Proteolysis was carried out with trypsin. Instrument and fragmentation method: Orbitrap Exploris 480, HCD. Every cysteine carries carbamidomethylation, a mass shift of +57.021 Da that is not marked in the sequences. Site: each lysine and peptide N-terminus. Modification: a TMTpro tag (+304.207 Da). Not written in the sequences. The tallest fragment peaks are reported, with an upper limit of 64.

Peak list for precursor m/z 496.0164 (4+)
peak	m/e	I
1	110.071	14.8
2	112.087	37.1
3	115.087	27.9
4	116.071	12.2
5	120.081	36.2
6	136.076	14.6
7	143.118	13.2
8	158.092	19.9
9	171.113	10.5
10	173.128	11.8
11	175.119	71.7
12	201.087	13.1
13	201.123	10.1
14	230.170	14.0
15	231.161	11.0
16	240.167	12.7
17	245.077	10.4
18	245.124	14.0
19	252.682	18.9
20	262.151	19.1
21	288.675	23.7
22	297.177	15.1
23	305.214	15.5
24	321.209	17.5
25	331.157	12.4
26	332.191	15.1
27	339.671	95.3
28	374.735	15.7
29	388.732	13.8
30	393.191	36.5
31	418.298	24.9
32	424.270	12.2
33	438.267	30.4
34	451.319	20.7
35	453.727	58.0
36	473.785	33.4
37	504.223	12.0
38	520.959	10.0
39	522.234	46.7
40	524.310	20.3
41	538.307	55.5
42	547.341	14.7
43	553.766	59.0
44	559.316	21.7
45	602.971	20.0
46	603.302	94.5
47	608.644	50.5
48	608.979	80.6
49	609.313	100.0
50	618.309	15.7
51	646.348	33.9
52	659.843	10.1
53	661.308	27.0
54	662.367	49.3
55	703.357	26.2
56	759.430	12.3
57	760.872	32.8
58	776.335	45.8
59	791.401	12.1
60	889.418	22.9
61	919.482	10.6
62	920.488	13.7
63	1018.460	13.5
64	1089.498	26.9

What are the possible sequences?
RDSIVAELDREMSR [near certain, 99%]

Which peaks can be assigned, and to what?
175.119 -> y_1, 262.151 -> y_2, 393.191 -> y_3, 522.234 -> y_4, 339.671 -> y_5^2, 453.727 -> y_7^2, 553.766 -> y_9^2, 603.302 -> y_10^2, 659.843 -> y_11^2, 703.357 -> y_12^2, 760.872 -> y_13^2, 231.161 -> b_1^2, 288.675 -> b_2^2, 332.191 -> b_3^2, 388.732 -> b_4^2, 438.267 -> b_5^2, 473.785 -> b_6^2, 538.307 -> b_7^2, 158.092 -> y_1-NH3, 245.124 -> y_2-NH3, 504.223 -> y_4-H2O, 661.308 -> y_5-NH3, 331.157 -> y_5-NH3^2, 776.335 -> y_6-NH3, 889.418 -> y_7-NH3, 1018.460 -> y_8-NH3, 1089.498 -> y_9-NH3, 559.316 -> b_2-NH3, 646.348 -> b_3-NH3, 759.430 -> b_4-NH3, 143.118 -> VA-CO internal, 171.113 -> VA internal, 173.128 -> SI-CO internal, 201.087 -> AE internal, 201.123 -> SI internal, 112.087 -> immonium R-NH3, 305.214 -> tag ion